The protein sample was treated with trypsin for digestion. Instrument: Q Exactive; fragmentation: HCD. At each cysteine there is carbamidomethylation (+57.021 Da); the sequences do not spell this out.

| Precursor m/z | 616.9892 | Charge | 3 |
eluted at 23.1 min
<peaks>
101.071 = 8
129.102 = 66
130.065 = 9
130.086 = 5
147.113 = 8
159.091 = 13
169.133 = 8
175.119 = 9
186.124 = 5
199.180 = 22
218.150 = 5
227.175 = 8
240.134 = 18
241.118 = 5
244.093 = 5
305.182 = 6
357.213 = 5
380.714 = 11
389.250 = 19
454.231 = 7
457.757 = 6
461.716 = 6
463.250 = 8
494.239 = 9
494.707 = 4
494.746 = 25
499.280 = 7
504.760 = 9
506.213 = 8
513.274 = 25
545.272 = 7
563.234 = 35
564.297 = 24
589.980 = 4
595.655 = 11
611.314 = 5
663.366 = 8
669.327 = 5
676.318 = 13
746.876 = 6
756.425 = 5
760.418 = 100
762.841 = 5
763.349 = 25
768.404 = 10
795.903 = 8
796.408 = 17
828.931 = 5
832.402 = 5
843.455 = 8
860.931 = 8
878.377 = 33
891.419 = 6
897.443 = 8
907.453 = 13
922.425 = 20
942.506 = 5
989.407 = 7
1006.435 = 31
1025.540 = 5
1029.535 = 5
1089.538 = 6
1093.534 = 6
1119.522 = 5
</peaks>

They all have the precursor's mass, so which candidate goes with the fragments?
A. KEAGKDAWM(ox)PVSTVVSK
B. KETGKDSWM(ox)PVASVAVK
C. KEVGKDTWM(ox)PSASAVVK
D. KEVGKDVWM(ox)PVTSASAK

D
Ion matches (b and y): 3 for A, 3 for B, 5 for C and 19 for D.

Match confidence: 0.99
Peaks accounted for:
y8 760.418
y1-H2O 129.102
y6 564.297
b2-H2O 240.134
y15++ 796.408
y9 907.453
imm(W) 159.091
prec-CH4SO+++ 595.655
y8++ 380.714
y1 147.113
y9-CH4SO 843.455
y7 663.366
y5 463.250
y16++ 860.931
y9++ 454.231
b9++ 545.272
y14++ 746.876
y10 1093.534
y3 305.182
b9 1089.538
y16-CH4SO++ 828.931
y10-CH4SO 1029.535
prec-NH3+++ 611.314
b7 756.425
y1-NH3 130.086
b8 942.506
b3 357.213
b2-NH3 241.118
b9-CH4SO 1025.540
y2 218.150
Probable co-eluting peptide: ILQDSLGGNCR (2+, m/z 616.81): y1 175.119, b2 227.175, y4 506.213, y5 563.234, y6 676.318, y7 763.349, y8 878.377, y9 1006.435, y10 1119.522